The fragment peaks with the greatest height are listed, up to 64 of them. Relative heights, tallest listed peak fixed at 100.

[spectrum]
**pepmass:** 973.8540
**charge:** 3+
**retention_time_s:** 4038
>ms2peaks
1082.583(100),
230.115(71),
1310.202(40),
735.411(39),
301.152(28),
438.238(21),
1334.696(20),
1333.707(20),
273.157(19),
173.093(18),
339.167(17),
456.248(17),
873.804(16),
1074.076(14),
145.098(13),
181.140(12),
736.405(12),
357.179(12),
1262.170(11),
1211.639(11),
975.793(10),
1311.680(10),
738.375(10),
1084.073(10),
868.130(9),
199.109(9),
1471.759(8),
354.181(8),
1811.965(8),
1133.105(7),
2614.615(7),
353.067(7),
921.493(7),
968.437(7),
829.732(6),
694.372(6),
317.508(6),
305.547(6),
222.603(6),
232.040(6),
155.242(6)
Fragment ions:
- 1082.583: y19^2+
- 230.115: b3
- 1310.202: y24^2+
- 735.411: y6
- 301.152: b4
- 438.238: y3
- 1333.707: y12
- 273.157: a4
- 173.093: b2
- 456.248: internal PTGTV
- 1074.076: y19-NH3^2+
- 145.098: a2
- 181.140: y1
- 357.179: internal PTGT
- 738.375: b9-H2O
- 1084.073: b22-H2O^2+
- 199.109: internal PT
- 354.181: internal PQQ
- 1133.105: b23-NH3^2+
- 921.493: y8
Matches:
1. TAGAPTGTVPQQLQVHGVQQSVPVTQER[Label:13C(6)], probable, 90%
Mods: a heavy SILAC label on R28 | Chemical formula: C118[13C]6H205N39O42 | Calculated mass: 2918.5306 Da | Matched intensity: 71% | Bonds covered: 9 of 27 | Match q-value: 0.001 | Observed mass: 2918.540 Da | Residues the ladder does not order: T1-A2, P5-V9, P10-H16, G17-Q20, S21-V22, P23-T25, Q26-E27

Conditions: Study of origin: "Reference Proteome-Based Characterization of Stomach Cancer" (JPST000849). Organism of origin: Homo sapiens. Experimental condition: strain: SNU-16; material: cells; health: stomach cancer; fraction: fraction 6. Cleaved with trypsin. Instrument used: Q Exactive. Fragmentation used: HCD.